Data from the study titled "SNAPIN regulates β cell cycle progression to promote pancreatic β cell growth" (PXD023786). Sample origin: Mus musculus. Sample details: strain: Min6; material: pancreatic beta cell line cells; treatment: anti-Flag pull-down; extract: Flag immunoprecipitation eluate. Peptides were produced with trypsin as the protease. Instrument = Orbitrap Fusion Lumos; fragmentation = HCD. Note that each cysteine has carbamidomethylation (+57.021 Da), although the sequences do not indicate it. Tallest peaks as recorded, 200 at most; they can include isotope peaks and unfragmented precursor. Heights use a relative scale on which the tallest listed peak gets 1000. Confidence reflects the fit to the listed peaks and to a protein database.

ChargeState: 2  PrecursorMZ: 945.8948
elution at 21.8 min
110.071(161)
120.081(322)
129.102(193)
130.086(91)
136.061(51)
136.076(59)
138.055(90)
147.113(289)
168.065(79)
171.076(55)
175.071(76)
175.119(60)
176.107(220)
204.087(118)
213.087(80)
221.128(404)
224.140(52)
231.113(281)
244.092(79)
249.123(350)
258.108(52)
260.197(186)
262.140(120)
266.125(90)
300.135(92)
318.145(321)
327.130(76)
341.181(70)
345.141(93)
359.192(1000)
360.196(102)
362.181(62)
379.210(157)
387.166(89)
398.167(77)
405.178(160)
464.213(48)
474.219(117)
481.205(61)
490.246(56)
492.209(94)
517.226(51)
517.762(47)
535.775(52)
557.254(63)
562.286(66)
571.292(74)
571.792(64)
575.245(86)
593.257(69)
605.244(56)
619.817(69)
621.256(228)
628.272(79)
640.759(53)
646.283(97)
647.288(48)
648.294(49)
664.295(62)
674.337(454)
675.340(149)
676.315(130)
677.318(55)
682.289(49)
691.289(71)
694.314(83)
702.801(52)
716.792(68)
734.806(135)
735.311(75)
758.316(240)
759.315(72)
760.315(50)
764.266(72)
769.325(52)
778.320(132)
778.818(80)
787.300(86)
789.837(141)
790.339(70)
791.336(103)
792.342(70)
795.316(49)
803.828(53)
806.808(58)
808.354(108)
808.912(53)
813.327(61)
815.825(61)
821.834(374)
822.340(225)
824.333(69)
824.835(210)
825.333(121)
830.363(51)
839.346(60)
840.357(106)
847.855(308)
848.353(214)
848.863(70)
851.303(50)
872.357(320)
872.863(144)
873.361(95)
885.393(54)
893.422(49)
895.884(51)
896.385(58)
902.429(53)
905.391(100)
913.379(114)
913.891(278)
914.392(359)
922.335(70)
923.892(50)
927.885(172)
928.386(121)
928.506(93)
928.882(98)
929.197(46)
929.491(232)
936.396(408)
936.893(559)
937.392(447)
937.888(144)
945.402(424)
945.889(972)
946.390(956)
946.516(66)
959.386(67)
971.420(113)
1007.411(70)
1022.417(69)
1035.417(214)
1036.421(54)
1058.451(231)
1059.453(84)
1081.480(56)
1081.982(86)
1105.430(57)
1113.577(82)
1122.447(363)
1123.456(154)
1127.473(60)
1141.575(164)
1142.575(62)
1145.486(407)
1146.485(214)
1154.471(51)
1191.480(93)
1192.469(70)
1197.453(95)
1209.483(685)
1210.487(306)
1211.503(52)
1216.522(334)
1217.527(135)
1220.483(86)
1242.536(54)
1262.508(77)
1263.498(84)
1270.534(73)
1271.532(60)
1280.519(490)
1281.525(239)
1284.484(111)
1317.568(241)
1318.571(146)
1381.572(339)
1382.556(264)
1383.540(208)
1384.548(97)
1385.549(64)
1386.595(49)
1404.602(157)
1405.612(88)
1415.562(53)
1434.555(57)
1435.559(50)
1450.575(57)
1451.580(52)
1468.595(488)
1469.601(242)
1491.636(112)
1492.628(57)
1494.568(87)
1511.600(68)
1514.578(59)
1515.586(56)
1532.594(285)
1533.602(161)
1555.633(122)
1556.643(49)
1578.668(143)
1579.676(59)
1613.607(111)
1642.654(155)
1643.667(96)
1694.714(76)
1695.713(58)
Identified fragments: 359.192: y3, 945.889: parent++, 946.390: parent++ isotope, 1209.483: y10, 936.893: parent-H2O++, 1280.519: y11, 1468.595: y13, 937.392: parent-H2O++ isotope, 1145.486: y10-CH4SO, 221.128: a2, 821.834: y15++, 1122.447: y9, 914.392: parent-CH4SO++ isotope, 249.123: b2, 1381.572: y12, 1216.522: y11-CH4SO, 120.081: imm F, 318.145: b3-H2O, 872.357: y7, 1210.487: y10 isotope, 147.113: y1, 1532.594: b14, 231.113: b2-H2O, 913.891: parent-CH4SO++, 1469.601: y13 isotope, 1317.568: y12-CH4SO, 758.316: y6, 1281.525: y11 isotope, 1058.451: y9-CH4SO, 621.256: y5, 822.340: y15++ isotope, 1146.485: y10-CH4SO isotope, 1035.417: y8, 129.102: y1-H2O, 1533.602: b14 isotope, 110.071: imm H, 405.178: b4-H2O, 1404.602: y13-CH4SO, 1642.654: y15, 1123.456: y9 isotope, 1318.571: y12-CH4SO isotope, 937.888: parent-H2O++ 2nd isotope, 1578.668: y15-CH4SO, 789.837: y15-CH4SO++, 1217.527: y11-CH4SO isotope, 734.806: y13++, 778.320: y14++, 1555.633: y14, 262.140: y2, 474.219: y4, 971.420: y8-CH4SO, 1491.636: y14-CH4SO, 808.354: y7-CH4SO, 360.196: y3 isotope, 1643.667: y15 isotope, 873.361: y7 isotope, 492.209: b5-H2O, 1191.480: y10-H2O, 130.086: y1-NH3, 1405.612: y13-CH4SO isotope, 1059.453: y9-CH4SO isotope, 1263.498: y11-NH3, 694.314: y6-CH4SO, 778.818: y14++ isotope, 213.087: internal-DP, 1262.508: y11-H2O, 175.071: internal-SS, 735.311: y13++ isotope, 1270.534: b12, 759.315: y6 isotope, 691.289: y12++, 790.339: y15-CH4SO++ isotope, 341.181: y3-H2O, 593.257: b6-H2O, 557.254: y5-CH4SO, 664.295: b7-H2O, 813.327: y15-NH3++, 1271.532: b12 isotope, 1514.578: b14-H2O, 136.076: imm Y, 1579.676: y15-CH4SO isotope, 806.808: b15-NH3++, 1105.430: y9-NH3, 1492.628: y14-CH4SO isotope, 605.244: y10++, 1515.586: b14-H2O isotope, 1242.536: a12, 1036.421: y8 isotope, 640.759: y11++, 702.801: y13-CH4SO++, 760.315: y6 2nd isotope, 682.289: y12-H2O++, 1556.643: y14 isotope
Best candidate: FTSSSTASSYNHM(+15.99)DPDK [confident]
Modified residues: oxidation on M13
Elemental formula: C78H115N21O32S
Monoisotopic mass: 1889.7738 Da
Precursor error: +0.7 ppm
Explained intensity: 64%
Bond coverage: 15 of 16
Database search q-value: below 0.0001
Protein: Torsin-1A-interacting protein 1 (Tor1aip1, Q921T2)
Position in protein: 552-568
Organism: Mus musculus
Measured neutral mass: 1889.775 Da